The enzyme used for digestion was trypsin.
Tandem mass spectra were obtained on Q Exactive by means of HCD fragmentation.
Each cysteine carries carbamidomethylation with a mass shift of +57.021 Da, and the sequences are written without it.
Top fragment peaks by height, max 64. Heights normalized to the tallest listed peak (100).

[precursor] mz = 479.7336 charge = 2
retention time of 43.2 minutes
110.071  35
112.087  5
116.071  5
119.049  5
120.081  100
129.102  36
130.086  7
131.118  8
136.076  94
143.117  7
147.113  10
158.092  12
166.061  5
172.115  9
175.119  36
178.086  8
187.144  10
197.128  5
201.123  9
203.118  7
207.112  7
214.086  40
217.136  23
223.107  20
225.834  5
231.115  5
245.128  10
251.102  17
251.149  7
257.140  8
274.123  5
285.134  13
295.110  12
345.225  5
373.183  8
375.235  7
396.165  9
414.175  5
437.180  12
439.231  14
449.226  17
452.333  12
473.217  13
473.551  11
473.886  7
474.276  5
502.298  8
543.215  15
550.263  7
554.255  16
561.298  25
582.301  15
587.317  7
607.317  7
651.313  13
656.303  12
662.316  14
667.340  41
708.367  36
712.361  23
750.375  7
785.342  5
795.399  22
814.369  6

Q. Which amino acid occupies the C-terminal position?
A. Arginine (R)

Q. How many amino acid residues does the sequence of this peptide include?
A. A total of 8 residues.

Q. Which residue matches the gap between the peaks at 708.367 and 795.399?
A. Here the gap is 87.032, a match for serine (S) with its residue mass of 87.032.

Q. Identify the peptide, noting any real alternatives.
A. YSFGELSR
Conf.: secure, 98%
Also possible: none found

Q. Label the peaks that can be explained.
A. 175.12 (y1) | 375.24 (y3) | 561.30 (y5) | 708.37 (y6) | 795.40 (y7) | 251.10 (b2) | 158.09 (y1-NH3) | 437.18 (b4-H2O) | 223.11 (a2) | 112.09 (Imm-R-NH3) | 120.08 (Imm-F) | 136.08 (Imm-Y)